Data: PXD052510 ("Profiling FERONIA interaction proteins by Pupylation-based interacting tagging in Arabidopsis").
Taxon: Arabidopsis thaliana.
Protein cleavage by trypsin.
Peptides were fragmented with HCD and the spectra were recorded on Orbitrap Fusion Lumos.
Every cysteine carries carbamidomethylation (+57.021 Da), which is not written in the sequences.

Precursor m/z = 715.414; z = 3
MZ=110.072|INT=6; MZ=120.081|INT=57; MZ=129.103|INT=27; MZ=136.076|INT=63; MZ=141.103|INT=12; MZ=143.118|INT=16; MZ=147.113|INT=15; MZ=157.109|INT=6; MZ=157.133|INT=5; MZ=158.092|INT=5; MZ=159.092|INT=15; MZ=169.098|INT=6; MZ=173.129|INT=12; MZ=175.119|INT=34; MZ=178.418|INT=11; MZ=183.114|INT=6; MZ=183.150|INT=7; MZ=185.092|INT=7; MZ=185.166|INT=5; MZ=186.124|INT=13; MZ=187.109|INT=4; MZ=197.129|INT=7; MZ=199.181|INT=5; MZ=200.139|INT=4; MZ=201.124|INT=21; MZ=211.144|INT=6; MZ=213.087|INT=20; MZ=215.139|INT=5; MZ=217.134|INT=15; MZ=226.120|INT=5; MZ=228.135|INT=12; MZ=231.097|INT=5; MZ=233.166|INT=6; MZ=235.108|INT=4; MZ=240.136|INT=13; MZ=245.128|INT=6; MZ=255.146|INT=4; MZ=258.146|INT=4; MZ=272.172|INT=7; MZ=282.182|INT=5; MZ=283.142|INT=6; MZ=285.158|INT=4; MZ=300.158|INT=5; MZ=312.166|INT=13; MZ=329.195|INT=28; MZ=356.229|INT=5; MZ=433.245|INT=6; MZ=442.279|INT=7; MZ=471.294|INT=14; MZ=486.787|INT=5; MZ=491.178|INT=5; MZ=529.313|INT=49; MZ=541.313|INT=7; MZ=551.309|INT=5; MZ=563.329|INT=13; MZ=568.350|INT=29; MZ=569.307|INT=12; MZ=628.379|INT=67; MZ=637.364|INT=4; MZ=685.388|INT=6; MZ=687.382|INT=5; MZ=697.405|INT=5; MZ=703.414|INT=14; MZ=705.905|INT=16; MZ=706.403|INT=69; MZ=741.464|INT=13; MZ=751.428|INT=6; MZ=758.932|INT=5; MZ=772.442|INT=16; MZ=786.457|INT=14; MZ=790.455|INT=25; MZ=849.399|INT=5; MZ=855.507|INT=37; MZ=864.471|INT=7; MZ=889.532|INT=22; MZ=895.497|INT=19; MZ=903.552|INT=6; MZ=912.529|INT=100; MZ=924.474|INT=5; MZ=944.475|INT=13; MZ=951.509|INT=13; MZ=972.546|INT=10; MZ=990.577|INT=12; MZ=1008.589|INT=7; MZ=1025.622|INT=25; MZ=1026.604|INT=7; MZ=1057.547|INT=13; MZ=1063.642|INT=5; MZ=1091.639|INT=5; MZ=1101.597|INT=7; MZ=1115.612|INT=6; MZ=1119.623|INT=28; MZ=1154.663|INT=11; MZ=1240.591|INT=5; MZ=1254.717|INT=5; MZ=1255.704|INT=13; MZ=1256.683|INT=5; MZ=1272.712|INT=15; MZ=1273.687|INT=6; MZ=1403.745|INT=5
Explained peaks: 175.119: y1, 272.172: y2, 329.195: y3, 442.279: y4, 529.313: y5, 628.379: y6, 741.464: y7, 855.507: y8, 912.529: y9, 1025.622: y10, 1154.663: y11, 1255.704: y12, 356.229: b3, 703.414: b6, 790.455: b7, 990.577: b9, 1119.623: b10, 1403.745: b13, 758.932: b14++, 157.109: y1-H2O, 158.092: y1-NH3, 255.146: y2-NH3, 312.166: y3-NH3, 895.497: y9-NH3, 1008.589: y10-NH3, 240.136: b2-NH3, 772.442: b7-H2O, 972.546: b9-H2O, 486.787: b9-H2O++, 1101.597: b10-H2O, 551.309: b10-H2O++, 169.098: SV-H2O internal, 173.129: SL-CO internal, 183.114: SL-H2O internal, 187.109: SV internal, 200.139: QV-CO internal, 201.124: SL internal, 213.087: TE-H2O internal, 228.135: QV internal, 231.097: TE internal, 235.108: FS internal, 258.146: SLG internal, 285.158: IGN internal, 300.158: EIG internal, 120.081: immonium F
Likeliest peptide: KQVFSLSVTEIGNLVSLGPR, probability 99%
Modified residues: none; Matched intensity: 55%; Protein match: Single-stranded DNA-binding protein WHY3, chloroplastic (WHY3, Q66GR6); Species: Arabidopsis thaliana; Precursor neutral mass: 2143.220 Da; Order taken from the database: K1-V3, F4-L6